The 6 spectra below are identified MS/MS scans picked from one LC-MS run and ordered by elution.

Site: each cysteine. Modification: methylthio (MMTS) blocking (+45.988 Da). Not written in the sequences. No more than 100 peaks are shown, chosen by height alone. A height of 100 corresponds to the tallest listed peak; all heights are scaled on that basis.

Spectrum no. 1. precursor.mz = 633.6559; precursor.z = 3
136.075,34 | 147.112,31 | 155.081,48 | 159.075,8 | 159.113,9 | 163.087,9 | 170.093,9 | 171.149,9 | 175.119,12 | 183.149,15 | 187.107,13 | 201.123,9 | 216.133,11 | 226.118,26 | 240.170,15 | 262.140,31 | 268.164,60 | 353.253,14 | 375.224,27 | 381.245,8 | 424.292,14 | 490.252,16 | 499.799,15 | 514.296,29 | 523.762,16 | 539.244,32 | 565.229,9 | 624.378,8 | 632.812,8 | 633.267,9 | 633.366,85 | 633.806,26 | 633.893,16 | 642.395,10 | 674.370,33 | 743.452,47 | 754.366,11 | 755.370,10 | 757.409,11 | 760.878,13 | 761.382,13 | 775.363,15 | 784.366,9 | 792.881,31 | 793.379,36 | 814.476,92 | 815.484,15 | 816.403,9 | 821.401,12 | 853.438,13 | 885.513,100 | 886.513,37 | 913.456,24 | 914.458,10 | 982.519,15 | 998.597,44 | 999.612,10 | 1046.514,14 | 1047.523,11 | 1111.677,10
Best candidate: VSKPPTNEPQM[+15.9949]ALDLDK
Confidence in the match: 0.99
Other contenders: n/a
Bonds covered: 9 of 16
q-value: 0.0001
Protein's organism: Saccharomyces cerevisiae
Order not shown by the fragments: V1-S2, P4-E8, P9-Q10, A12-L13
What each peak is: [(147.112, "y1"), (159.113, "a2"), (187.107, "b2"), (262.140, "y2"), (375.224, "y3"), (490.252, "y4"), (523.762, "y9^2"), (539.244, "int(PPTNE)"), (674.370, "y6"), (757.409, "y7-CH4SO"), (760.878, "y14-CH4SO^2"), (761.382, "y14-CH4SO^2+i"), (784.366, "y14-NH3^2"), (792.881, "y14^2"), (793.379, "y14^2+i"), (821.401, "y7"), (853.438, "b8"), (982.519, "y9-CH4SO"), (1046.514, "y9"), (1047.523, "y9+i")]

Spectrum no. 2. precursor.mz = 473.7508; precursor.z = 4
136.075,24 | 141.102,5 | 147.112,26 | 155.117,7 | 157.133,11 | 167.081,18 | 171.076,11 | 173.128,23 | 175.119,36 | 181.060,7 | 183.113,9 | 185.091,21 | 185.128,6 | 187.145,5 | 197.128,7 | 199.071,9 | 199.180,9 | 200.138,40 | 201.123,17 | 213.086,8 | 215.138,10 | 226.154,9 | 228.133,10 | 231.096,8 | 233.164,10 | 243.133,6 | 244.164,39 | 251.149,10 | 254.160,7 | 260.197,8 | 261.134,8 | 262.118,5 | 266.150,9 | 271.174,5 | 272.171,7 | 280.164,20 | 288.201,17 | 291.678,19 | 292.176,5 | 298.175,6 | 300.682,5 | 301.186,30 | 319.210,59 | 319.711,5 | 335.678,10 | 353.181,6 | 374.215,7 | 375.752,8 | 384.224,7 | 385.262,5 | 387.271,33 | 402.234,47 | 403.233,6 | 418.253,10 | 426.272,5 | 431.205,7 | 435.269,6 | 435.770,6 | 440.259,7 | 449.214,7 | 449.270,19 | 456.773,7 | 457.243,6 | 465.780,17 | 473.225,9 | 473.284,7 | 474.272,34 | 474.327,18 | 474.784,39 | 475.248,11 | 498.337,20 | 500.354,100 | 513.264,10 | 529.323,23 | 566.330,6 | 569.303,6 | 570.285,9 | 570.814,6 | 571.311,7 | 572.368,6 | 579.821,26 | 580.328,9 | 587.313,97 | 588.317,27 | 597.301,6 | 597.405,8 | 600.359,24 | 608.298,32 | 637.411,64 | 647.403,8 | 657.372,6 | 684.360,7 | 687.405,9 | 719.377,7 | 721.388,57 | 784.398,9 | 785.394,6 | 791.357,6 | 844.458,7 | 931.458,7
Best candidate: RPFKAPSLFGGM[+15.9949]GQTGPK
Confidence in the match: 0.99
Other contenders: n/a
Bonds covered: 10 of 17
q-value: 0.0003
Protein's organism: Saccharomyces cerevisiae
Order not shown by the fragments: R1-P2, F3-K4, P6-L8, F9-G11, G13-Q14
What each peak is: [(147.112, "y1"), (226.154, "y2-H2O"), (244.164, "y2"), (254.160, "b2"), (262.118, "int(FGG)"), (280.164, "int(PSL-H2O)"), (291.678, "b5-H2O^2"), (298.175, "int(PSL)"), (300.682, "b5^2"), (301.186, "y3"), (384.224, "y4-H2O"), (402.234, "y4"), (440.259, "b8-H2O^2"), (449.270, "b8^2"), (513.264, "y5-NH3"), (529.323, "b4"), (569.303, "y6-H2O"), (570.285, "y6-NH3"), (570.814, "b11-H2O^2"), (571.311, "b11-NH3^2"), (572.368, "a5"), (579.821, "b11^2"), (580.328, "b11^2+i"), (587.313, "y6"), (588.317, "y6+i"), (600.359, "b5"), (931.458, "y10-CH4SO")]

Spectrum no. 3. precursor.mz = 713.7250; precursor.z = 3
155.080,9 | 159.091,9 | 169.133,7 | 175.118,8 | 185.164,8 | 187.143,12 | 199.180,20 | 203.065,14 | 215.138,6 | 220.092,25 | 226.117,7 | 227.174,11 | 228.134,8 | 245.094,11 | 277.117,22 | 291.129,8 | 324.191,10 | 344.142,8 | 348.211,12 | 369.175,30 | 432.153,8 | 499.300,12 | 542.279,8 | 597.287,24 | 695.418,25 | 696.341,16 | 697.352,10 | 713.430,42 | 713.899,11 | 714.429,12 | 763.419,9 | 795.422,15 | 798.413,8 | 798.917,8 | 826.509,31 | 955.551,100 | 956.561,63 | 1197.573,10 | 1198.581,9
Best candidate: RITQITIEPGVDVEVVVASN
Confidence in the match: 0.90
Other contenders: n/a
Bonds covered: 5 of 19
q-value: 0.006
Protein's organism: Saccharomyces cerevisiae
Order not shown by the fragments: R1-Q4, I5-I7, P9-V17, S19-N20
What each peak is: [(155.080, "int(PG)"), (187.143, "int(IT-CO)"), (203.065, "y2-NH3"), (215.138, "int(IT)"), (220.092, "y2"), (291.129, "y3"), (344.142, "int(DVE)"), (348.211, "b6-H2O^2"), (369.175, "int(PGVD)"), (499.300, "b4"), (597.287, "int(PGVDVE)"), (695.418, "b6-H2O"), (826.509, "b7"), (955.551, "b8"), (956.561, "b8+i")]

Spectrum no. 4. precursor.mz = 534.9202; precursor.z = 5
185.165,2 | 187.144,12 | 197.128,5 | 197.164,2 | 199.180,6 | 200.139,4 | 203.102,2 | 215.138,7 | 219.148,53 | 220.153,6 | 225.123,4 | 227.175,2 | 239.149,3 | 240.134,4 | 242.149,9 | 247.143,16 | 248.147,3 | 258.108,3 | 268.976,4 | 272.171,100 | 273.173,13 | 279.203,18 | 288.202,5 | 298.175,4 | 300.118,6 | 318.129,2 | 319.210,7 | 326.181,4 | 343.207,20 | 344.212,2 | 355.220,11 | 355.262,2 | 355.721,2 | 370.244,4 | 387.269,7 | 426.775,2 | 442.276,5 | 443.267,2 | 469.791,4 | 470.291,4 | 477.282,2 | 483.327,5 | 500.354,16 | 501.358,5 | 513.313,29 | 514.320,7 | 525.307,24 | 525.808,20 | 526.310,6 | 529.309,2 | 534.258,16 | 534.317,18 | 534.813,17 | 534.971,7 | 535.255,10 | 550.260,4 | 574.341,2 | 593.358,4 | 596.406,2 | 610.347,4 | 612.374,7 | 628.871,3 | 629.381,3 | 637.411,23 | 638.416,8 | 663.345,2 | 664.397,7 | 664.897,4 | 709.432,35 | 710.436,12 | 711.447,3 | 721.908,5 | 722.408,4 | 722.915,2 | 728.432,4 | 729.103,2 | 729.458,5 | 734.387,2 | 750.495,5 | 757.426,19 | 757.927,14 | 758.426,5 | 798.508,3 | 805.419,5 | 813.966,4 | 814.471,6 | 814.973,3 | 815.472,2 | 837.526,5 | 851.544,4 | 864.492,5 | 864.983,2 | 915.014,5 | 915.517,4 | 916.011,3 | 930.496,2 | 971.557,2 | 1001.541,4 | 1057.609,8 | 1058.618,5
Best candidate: FVLQKLLTTIADAAKGYKPVAVPAR
Confidence in the match: 0.98
Other contenders: n/a
Bonds covered: 18 of 24
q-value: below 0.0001
Protein's organism: Saccharomyces cerevisiae
Order not shown by the fragments: F1-V2, L3-Q4, K5-L6, G16-Y17, P23-R25
What each peak is: [(187.144, "int(LT-CO)"), (197.128, "int(PV)"), (199.180, "int(LL-CO)"), (200.139, "int(AK)"), (203.102, "int(TT)"), (215.138, "int(LT)"), (219.148, "a2"), (220.153, "a2+i"), (227.175, "int(LL)"), (242.149, "int(LQ)"), (247.143, "b2"), (248.147, "b2+i"), (258.108, "int(ADA)"), (326.181, "y3-NH3"), (343.207, "y3"), (344.212, "y3+i"), (355.220, "y7^2"), (355.721, "y7^2+i"), (370.244, "int(LQK)"), (442.276, "y4"), (443.267, "y13^3"), (477.282, "int(KGYK)"), (483.327, "int(LQKL)"), (513.313, "y5"), (514.320, "y5+i"), (529.309, "y10^2"), (593.358, "y11^2"), (610.347, "y18^3"), (612.374, "y6"), (628.871, "y12^2"), (664.397, "y13^2"), (664.897, "y13^2+i"), (709.432, "y7"), (710.436, "y7+i"), (721.908, "y14^2"), (722.408, "y14^2+i"), (722.915, "y14^2+2i"), (728.432, "y21^3"), (729.458, "b6"), (757.426, "y15^2"), (757.927, "y15^2+i"), (758.426, "y15^2+2i"), (813.966, "y16^2"), (814.471, "y16^2+i"), (814.973, "y16^2+2i"), (815.472, "y16^2+3i"), (837.526, "y8"), (864.492, "y17^2"), (915.014, "y18^2"), (915.517, "y18^2+i"), (916.011, "y18^2+2i"), (971.557, "y19^2"), (1057.609, "y10"), (1058.618, "y10+i")]

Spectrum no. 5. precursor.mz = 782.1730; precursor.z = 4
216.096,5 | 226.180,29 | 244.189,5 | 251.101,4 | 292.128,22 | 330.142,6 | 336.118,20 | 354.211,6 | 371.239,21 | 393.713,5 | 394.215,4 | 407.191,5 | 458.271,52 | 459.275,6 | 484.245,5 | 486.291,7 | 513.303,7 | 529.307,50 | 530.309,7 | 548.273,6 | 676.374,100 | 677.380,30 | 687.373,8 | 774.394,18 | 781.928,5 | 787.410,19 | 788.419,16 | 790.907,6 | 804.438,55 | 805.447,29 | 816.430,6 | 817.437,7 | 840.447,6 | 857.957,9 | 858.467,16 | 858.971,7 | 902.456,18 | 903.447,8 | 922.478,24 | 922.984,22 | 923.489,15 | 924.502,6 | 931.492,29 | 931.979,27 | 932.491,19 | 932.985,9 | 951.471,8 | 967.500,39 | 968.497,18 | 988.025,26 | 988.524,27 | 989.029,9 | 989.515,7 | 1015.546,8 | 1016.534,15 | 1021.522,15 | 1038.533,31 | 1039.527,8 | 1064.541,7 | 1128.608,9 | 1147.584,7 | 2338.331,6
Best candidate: MKPEVEQELAHILLTELLAYQFASPVR
Confidence in the match: 0.90
Other contenders: n/a
Bonds covered: 10 of 26
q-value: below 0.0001
Protein's organism: Saccharomyces cerevisiae
Order not shown by the fragments: M1-L14, T15-E16, P25-R27
What each peak is: [(292.128, "int(YQ)"), (354.211, "y3-NH3"), (371.239, "y3"), (393.713, "y7-H2O^2"), (394.215, "y7-H2O^2+i"), (458.271, "y4"), (459.275, "y4+i"), (484.245, "y8^2"), (529.307, "y5"), (530.309, "y5+i"), (676.374, "y6"), (677.380, "y6+i"), (787.410, "y7-NH3"), (788.419, "y7-NH3+i"), (804.438, "y7"), (805.447, "y7+i"), (816.430, "b14^2"), (817.437, "b21^3"), (857.957, "b15-H2O^2"), (858.467, "b15-NH3^2"), (858.971, "b15-NH3^2+i"), (922.478, "b16-H2O^2"), (922.984, "b16-H2O^2+i"), (923.489, "b16-H2O^2+2i"), (931.492, "b16^2"), (967.500, "y8"), (968.497, "y8+i"), (988.025, "b17^2"), (988.524, "b17^2+i"), (989.029, "b17^2+2i"), (1021.522, "y9-NH3"), (1038.533, "y9")]

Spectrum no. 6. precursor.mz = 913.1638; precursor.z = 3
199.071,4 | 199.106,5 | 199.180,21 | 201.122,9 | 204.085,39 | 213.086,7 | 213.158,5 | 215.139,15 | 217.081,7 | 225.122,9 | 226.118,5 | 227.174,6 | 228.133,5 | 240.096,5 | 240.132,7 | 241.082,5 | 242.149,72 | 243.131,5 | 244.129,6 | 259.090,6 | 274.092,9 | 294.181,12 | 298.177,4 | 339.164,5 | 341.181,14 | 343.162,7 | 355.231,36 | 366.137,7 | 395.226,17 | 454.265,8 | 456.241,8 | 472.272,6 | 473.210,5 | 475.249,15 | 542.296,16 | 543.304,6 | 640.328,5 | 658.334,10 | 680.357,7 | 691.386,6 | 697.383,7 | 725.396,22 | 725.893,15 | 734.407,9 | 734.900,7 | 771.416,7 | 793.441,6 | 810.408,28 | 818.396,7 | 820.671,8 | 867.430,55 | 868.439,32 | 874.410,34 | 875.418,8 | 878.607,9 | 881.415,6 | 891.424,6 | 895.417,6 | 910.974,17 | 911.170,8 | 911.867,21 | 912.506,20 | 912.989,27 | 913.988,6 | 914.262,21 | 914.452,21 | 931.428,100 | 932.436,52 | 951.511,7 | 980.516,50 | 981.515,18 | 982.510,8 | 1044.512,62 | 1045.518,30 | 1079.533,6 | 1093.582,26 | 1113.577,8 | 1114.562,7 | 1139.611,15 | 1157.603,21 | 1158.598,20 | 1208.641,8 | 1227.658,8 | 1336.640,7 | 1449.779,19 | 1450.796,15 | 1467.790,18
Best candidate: IQLIDNLLDKVDSIIIGGGM[+15.9949]AFTFK
Confidence in the match: 0.90
Other contenders: n/a
Bonds covered: 11 of 24
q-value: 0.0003
Protein's organism: Saccharomyces cerevisiae
Order not shown by the fragments: I1-Q2, I4-N6, L7-S13, G18-A21, F24-K25
What each peak is: [(199.180, "int(LI-CO)"), (201.122, "int(SI)"), (225.122, "b2-NH3"), (227.174, "int(LI)"), (228.133, "int(NL)"), (242.149, "b2"), (244.129, "int(DK)"), (294.181, "y2"), (355.231, "b3"), (395.226, "y3"), (456.241, "int(LIDN)"), (542.296, "y4"), (680.357, "b6-NH3"), (697.383, "b6"), (725.396, "b13-H2O^2"), (725.893, "b13-H2O^2+i"), (734.407, "b13^2"), (793.441, "b7-NH3"), (810.408, "y8-CH4SO"), (867.430, "y9-CH4SO"), (868.439, "y9-CH4SO+i"), (874.410, "y8"), (875.418, "y8+i"), (931.428, "y9"), (932.436, "y9+i"), (980.516, "y10-CH4SO"), (981.515, "y10-CH4SO+i"), (982.510, "y10-CH4SO+2i"), (1044.512, "y10"), (1045.518, "y10+i"), (1157.603, "y11"), (1158.598, "y11+i"), (1449.779, "b13-H2O"), (1467.790, "b13")]

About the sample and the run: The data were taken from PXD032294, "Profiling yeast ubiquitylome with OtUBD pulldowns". Biological source: Saccharomyces cerevisiae. Sample details: material: whole cell lysate, affinity pulldown eluate; medium: YPD; time: mid-exponential phase. The digestion used trypsin. These spectra were measured on Q Exactive.